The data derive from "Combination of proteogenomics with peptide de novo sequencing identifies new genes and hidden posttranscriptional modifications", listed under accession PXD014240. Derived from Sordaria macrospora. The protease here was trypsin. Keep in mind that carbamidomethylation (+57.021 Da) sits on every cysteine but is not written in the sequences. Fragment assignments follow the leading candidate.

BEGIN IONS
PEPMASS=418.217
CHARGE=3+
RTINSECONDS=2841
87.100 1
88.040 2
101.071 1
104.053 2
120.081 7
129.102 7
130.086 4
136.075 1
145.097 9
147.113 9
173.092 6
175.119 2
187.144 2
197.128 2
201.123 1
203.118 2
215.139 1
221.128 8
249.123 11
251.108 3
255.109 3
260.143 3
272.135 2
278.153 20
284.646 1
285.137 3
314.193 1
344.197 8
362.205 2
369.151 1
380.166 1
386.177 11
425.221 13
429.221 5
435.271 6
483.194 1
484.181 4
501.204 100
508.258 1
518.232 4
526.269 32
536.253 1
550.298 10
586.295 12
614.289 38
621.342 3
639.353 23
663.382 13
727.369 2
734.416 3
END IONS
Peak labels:
y1 +K	147.113
y2 +M	278.153
y3 +F	425.221
y4 +T	526.269
y5 +I	639.353
b2 +DR	272.135
b3 +N	386.177
b4 +D	501.204
b4++	251.108
b5 +I	614.289
b6 +I	727.369
y1-H2O	129.102
y1-NH3	130.086
y2-H2O	260.143
y4-H2O	508.258
y5-H2O	621.342
b2-NH3	255.109
b3-NH3	369.151
b4-H2O	483.194
b4-NH3	484.181
a1	88.040
a5	586.295
internal IT-CO	187.144
internal IT-H2O	197.128
internal IT	215.139
internal TF-CO	221.128
internal TF	249.123
internal ITF-H2O	344.197
internal ITF	362.205
internal TFM	380.166
immonium M	104.053
immonium F	120.081
Sequence: DRNDIITFMK
Assignment confidence: confident, 99%
Mods: none; Elemental formula: C54H89N15O17S; Calculated mass: 1251.6282 Da; Source protein: Cytochrome c (SMACR_02491, A0A8S8ZN55); Protein positions: 11-20
Likely co-fragmented peptide: TAIDFLR [z=2] - b2 173.092, y1 175.119, y3 435.271, y4 550.298, y5 663.382, y6 734.416